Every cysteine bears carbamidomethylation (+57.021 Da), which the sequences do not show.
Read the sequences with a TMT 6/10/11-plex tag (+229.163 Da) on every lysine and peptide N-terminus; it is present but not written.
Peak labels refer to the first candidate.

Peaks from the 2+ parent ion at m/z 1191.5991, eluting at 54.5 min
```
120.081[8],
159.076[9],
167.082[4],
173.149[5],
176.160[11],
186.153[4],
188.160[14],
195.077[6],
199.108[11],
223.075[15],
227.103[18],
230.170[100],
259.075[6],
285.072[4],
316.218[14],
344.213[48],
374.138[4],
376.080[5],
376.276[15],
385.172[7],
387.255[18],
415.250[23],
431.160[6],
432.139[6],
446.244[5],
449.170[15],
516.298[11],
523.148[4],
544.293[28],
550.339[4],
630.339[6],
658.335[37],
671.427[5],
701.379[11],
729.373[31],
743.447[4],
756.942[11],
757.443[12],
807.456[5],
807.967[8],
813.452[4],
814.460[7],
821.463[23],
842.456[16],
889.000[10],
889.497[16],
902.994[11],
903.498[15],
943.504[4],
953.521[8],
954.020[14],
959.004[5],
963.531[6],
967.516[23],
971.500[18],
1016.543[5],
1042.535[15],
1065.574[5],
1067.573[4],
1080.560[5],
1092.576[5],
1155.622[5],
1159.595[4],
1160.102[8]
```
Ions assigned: 159.076 = y(2)-CH4SO | 199.108 = internal EP-CO | 223.075 = y(2) | 227.103 = internal EP | 230.170 = whole tag | 316.218 = a(1) | 344.213 = b(1) | 374.138 = internal PEM[Oxidation] | 385.172 = y(4)-CH4SO | 387.255 = a(2) | 415.250 = b(2) | 431.160 = y(4)-H2O | 449.170 = y(4) | 516.298 = a(3) | 544.293 = b(3) | 630.339 = a(4) | 658.335 = b(4) | 671.427 = internal EALK | 701.379 = a(5) | 729.373 = b(5) | 756.942 = b(10)(2+) | 757.443 = b(10)(2+) 13C | 814.460 = a(6) | 821.463 = b(11)(2+) | 842.456 = b(6) | 902.994 = b(12)(2+) | 903.498 = b(12)(2+) 13C | 943.504 = a(7) | 959.004 = b(13)-NH3(2+) | 967.516 = b(13)(2+) | 971.500 = b(7) | 1042.535 = b(8) | 1080.560 = b(15)(2+) | 1155.622 = b(9) | 1159.595 = parent-CH4SO(2+) | 1160.102 = parent-CH4SO(2+) 13C
Putative IDs:
1) NAENAIEALKEYEPEM[Oxidation]G | near certain, 99%
Monoisotopic mass: 2381.1826 Da
Measured neutral mass: 2381.184 Da
Cleavage: one end was not made by the enzyme
Residues whose order the peaks leave open: P14-E15, M16-G17

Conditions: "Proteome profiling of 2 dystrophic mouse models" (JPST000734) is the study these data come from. Taxonomy: Mus musculus. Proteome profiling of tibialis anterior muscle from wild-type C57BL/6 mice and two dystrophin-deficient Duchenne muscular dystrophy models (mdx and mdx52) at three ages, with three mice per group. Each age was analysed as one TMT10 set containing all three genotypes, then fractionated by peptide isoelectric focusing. Conditions of this sample: strain: C57BL/6 background; material: tibialis anterior muscle; health: mixed: healthy and Duchenne muscular dystrophy models; time: 16 weeks of age; multiplexed genotypes: wild type, mdx, mdx52 (3 mice each); fraction: IEF fraction 20. Protein digestion was performed with trypsin. Fragmentation by HCD; spectra measured on Q Exactive.